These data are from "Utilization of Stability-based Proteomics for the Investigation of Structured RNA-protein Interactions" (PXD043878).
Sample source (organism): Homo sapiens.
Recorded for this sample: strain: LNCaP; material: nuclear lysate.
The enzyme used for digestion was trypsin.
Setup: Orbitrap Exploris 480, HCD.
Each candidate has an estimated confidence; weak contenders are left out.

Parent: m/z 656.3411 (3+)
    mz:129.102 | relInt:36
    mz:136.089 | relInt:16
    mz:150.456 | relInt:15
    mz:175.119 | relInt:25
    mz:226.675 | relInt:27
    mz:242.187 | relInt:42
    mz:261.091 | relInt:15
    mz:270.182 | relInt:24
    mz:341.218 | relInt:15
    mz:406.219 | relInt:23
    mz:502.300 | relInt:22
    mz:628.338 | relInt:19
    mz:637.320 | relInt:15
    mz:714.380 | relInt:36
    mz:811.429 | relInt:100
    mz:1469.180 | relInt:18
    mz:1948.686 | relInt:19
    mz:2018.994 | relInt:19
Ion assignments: 811.429 -> y7; 242.187 -> a2; 714.380 -> y6; 129.102 -> a1; 175.119 -> y1; 270.182 -> b2; 406.219 -> y7^2; 502.300 -> y4; 628.338 -> b6; 341.218 -> b3; 637.320 -> internal PPDVLD
First choice: (+57.02)-VLAGETLSVNDPPDVLDR
Estimated confidence: uncertain, 40%